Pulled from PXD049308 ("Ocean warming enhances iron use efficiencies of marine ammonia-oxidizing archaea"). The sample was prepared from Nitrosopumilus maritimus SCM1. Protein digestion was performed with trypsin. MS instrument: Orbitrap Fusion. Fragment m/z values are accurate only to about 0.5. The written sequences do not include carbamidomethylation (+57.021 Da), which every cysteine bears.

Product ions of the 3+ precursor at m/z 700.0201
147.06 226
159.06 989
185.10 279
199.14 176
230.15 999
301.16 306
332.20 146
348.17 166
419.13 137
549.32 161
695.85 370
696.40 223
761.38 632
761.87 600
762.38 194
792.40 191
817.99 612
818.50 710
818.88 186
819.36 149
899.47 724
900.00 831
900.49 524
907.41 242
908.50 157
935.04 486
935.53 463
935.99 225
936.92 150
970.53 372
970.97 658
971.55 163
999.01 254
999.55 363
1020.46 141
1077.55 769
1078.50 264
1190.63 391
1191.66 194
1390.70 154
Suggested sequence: TGAAYLMSLLGLDKDDESAK (prob. 0.99)
Chemical formula: C90H148N22O33S | Theoretical neutral mass: 2097.0300 Da | Error: +4.0 ppm | Explained intensity: 55% | Cleavages seen: 13 of 19 | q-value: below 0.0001 | Taxon: Nitrosopumilus maritimus | Order not shown by the fragments: S8-L9, K14-A19
Labelled peaks:
147.06 226 y1+
159.06 989 b2+
185.10 279 unknown
199.14 176 unknown
230.15 999 b3+
301.16 306 b4+
332.20 146 unknown
348.17 166 unknown
419.13 137 unknown
549.32 161 y5+ or a6+
695.85 370 y13++
696.40 223 unknown
761.38 632 y14++
761.87 600 unknown
762.38 194 unknown
792.40 191 y7+
817.99 612 y15++
818.50 710 unknown
818.88 186 unknown
819.36 149 unknown
899.47 724 y16++
900.00 831 unknown
900.49 524 unknown
907.41 242 y8+
908.50 157 unknown
935.04 486 y17++
935.53 463 unknown
935.99 225 unknown
936.92 150 unknown
970.53 372 unknown
970.97 658 y18++
971.55 163 unknown
999.01 254 y19++
999.55 363 unknown
1020.46 141 y9+
1077.55 769 y10+
1078.50 264 unknown
1190.63 391 y11+
1191.66 194 unknown
1390.70 154 y13+